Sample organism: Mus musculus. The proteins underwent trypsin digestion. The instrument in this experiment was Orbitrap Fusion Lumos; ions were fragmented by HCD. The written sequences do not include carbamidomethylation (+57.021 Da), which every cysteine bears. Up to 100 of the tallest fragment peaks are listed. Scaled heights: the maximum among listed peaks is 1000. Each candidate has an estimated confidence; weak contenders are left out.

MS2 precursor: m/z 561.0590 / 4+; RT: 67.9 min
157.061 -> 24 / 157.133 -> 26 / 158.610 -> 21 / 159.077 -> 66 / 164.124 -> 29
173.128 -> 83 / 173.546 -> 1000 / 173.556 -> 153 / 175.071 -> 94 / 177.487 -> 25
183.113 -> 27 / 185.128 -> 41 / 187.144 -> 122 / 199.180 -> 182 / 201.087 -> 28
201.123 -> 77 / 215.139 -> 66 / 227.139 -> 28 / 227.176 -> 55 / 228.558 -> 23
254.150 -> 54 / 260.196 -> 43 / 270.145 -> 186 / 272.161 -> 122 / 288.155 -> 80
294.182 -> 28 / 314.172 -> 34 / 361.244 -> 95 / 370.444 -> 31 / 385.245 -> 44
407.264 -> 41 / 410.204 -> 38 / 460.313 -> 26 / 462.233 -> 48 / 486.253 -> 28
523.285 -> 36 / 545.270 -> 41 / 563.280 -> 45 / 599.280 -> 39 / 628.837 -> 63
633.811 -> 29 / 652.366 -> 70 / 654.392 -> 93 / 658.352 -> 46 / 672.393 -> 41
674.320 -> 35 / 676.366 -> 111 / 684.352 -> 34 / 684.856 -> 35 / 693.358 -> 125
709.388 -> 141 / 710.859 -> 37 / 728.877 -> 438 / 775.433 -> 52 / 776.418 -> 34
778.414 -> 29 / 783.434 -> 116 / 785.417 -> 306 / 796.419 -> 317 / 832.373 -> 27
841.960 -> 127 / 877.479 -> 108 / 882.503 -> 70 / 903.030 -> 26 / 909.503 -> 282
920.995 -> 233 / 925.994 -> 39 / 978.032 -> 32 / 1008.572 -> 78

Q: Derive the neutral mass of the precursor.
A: 2240.207 Da; that is (m/z − 1.00728) times 4.

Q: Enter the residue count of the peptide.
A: Number of residues: 21.

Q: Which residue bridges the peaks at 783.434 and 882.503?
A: That is a gap of 99.069, so it matches valine (V) (residue mass 99.068).

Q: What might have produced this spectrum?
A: SSLLSALLAEMDKVEGHVTLK (prob. 99%)

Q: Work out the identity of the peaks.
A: b2-H2O = 157.06, b2 = 175.07, int(LSA-H2O) = 254.15, y2 = 260.20, b3-H2O = 270.15, int(LSA) = 272.16, b3 = 288.16, int(LAE) = 314.17, y3 = 361.24, int(LLSA) = 385.25, y4 = 460.31, y13+++ = 486.25, y11++ = 628.84, y6 = 654.39, b7 = 672.39, y12-H2O++ = 684.35, y12-H2O++ M+1 = 684.86, y12++ = 693.36, y13++ = 728.88, y14-H2O++ = 776.42, y7 = 783.43, y14++ = 785.42, y15++ = 841.96, y16++ = 877.48, y8 = 882.50, y17++ = 921.00

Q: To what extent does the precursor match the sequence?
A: The calculated m/z equals 561.0594; accordingly, the error equals -0.8 ppm.

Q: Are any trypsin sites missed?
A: The enzyme failed to cut after K13, giving a count of 1.

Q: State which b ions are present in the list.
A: b2, b3 and b7.